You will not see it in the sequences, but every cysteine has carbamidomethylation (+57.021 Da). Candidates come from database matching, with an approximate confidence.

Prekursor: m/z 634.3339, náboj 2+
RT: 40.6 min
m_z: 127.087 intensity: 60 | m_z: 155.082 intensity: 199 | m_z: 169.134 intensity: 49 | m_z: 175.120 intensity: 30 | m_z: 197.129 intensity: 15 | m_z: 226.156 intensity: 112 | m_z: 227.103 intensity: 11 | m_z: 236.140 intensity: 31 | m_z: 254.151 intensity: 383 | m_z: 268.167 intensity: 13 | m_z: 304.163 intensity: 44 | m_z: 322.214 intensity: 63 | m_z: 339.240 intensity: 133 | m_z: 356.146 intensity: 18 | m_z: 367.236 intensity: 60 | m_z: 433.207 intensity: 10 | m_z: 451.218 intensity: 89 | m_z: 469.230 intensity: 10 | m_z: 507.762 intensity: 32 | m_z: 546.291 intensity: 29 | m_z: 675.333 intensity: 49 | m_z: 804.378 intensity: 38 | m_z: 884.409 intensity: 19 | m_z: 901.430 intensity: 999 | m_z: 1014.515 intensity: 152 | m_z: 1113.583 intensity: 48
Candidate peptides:
1. GPVLPQ[Deamidated]ELEER (99%)
Modified residues: deamidation on Q6
Precursor mass error: +6.0 ppm
Cleavages seen: 9 of 10
Protein match: Rhophilin-1 (RHPN1, Q8TCX5)
Position in protein: 392-402
Peak labels: y7 (901.430) | b3 (254.151) | b2 (155.082) | y8 (1014.515) | a4 (339.240) | a3 (226.156) | y7^2 (451.218) | b4 (367.236) | a2 (127.087) | y5 (675.333) | int PV-CO (169.134) | y9 (1113.583) | y2 (304.163) | y6 (804.378) | y8^2 (507.762) | b3-H2O (236.140) | y1 (175.120) | y4 (546.291) | y7-NH3 (884.409) | int PQ[Deamidated]E (356.146) | int PV (197.129) | int PQ[Deamidated] (227.103) | int LPQ[Deamidated]E (469.230) | y3 (433.207)

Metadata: The sample originates from Homo sapiens. The sample was digested using trypsin. Dissociation method: HCD.